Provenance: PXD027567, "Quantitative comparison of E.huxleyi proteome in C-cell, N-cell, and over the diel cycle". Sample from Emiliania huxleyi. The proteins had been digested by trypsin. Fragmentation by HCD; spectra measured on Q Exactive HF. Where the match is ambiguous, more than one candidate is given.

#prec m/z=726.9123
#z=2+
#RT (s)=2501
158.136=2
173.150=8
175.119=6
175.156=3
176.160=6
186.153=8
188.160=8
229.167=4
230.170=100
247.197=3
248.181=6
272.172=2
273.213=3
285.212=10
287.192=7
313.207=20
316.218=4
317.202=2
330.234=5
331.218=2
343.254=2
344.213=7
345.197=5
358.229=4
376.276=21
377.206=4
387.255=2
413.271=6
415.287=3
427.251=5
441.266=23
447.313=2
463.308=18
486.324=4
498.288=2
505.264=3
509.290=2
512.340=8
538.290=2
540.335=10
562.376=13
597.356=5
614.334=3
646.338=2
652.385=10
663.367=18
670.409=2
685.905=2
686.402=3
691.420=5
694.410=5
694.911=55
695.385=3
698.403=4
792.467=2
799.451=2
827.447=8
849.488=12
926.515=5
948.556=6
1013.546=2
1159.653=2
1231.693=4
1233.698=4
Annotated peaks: 376.276 [y_1 +K[TMT6plex]], 463.308 [y_2 +S], 562.376 [y_3 +V], 691.420 [y_4 +E], 792.467 [y_5 +T], 849.488 [y_6 +G], 948.556 [y_7 +V], 377.206 [b_1 +[TMT6plex]-M[Oxidation]], 505.264 [b_2 +Q], 441.266 [b_2-CH4SO], 540.335 [b_3-CH4SO], 597.356 [b_4-CH4SO], 698.403 [b_5-CH4SO], 827.447 [b_6-CH4SO], 926.515 [b_7-CH4SO], 1013.546 [b_8-CH4SO], 694.911 [parent-CH4SO++], 230.170 [tag ion]
Peptide matches:
1) [TMT6plex]-M[Oxidation]QVGTEVSK[TMT6plex] [almost certain, 99%]
PTMs: a TMT 6/10/11-plex tag on the N-terminus, oxidation on M1 and a TMT 6/10/11-plex tag on K9 | Calculated monoisotopic mass: 1451.8060 Da | Precursor mass error: +2.8 ppm | Backbone bonds with an ion: 8 of 8 | Observed mass: 1451.810 Da